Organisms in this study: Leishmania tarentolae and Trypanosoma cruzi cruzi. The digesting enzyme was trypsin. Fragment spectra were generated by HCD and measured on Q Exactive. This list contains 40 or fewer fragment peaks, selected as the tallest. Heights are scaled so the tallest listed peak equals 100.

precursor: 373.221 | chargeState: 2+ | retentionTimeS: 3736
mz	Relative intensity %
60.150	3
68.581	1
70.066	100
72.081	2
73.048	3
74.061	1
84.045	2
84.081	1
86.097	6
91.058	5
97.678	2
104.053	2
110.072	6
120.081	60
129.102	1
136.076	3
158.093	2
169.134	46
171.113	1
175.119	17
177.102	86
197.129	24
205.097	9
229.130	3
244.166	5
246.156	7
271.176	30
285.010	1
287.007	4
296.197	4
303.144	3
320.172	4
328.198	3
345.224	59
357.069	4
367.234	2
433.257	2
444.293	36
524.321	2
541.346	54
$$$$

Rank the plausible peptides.
- GFPVVAR: 0.99

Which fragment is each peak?
- 175.119: y1
- 246.156: y2
- 345.224: y3
- 444.293: y4
- 541.346: y5
- 271.176: y5++
- 205.097: b2
- 158.093: y1-NH3
- 229.130: y2-NH3
- 328.198: y3-NH3
- 524.321: y5-NH3
- 177.102: a2
- 169.134: internal-PV-CO
- 171.113: internal-VA
- 197.129: internal-PV
- 296.197: internal-PVV
- 367.234: internal-PVVA
- 70.066: imm P
- 72.081: imm V
- 120.081: imm F

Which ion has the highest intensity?
At m/z 70.066: imm P, corresponding to the immonium ion of proline.

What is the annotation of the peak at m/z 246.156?
The ion observed at m/z 246.156 is y2. It represents the last 2 residues (AR), charge 1+.